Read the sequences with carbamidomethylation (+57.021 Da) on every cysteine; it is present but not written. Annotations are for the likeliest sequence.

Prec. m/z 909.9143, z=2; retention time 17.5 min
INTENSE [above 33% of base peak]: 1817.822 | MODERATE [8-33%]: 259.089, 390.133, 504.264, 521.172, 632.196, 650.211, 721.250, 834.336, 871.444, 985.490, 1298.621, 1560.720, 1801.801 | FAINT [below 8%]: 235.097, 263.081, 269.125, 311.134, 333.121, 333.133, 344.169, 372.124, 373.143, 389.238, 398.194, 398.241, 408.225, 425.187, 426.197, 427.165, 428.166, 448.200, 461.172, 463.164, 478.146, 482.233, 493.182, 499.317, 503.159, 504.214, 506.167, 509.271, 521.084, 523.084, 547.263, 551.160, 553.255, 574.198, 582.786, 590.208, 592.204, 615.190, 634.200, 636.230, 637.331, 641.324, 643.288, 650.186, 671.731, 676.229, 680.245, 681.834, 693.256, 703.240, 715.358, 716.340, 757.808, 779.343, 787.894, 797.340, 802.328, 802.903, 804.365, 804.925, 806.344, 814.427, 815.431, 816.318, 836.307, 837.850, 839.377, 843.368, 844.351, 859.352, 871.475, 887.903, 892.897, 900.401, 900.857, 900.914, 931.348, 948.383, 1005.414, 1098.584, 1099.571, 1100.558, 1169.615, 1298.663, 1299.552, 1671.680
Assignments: y3 = 389.24, y4 = 504.26, y7 = 814.43, y8 = 871.44, y9 = 985.49, y10 = 1098.58, y11 = 1169.62, y12 = 1298.66, y13++ = 715.36, y14 = 1560.72, b2 = 259.09, b3 = 390.13, b4 = 521.17, b5 = 650.21, b6 = 721.25, b7 = 834.34, b8 = 948.38, b9 = 1005.41, y12-NH3++ = 641.32, b3-H2O = 372.12, b4-H2O = 503.16, b5-H2O = 632.20, b6-H2O = 703.24, b7-H2O = 816.32, b8-NH3 = 931.35, a6 = 693.26, a7 = 806.34, precursor-H2O++ = 900.91, int(NGP) = 269.13, int(PNVD) = 426.20, int(MMEA) = 463.16
Proposed peptide: EEMMEALNGPNVDLEK (99%)
Theoretical neutral mass: 1817.8176 Da; Protein: ATP-dependent permease PDR12 (PDR12, Q02785); Species: Saccharomyces cerevisiae; Observed mass: 1817.814 Da; Order taken from the database: P10-V12, L14-K16

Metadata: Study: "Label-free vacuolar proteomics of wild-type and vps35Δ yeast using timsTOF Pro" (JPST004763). This sample is of Saccharomyces cerevisiae origin. Recorded for this sample: strain: BY4741; material: isolated vacuoles; genotype: vps35 deletion; time: stationary phase. The proteins were cleaved with trypsin. Acquisition instrument: timsTOF Pro.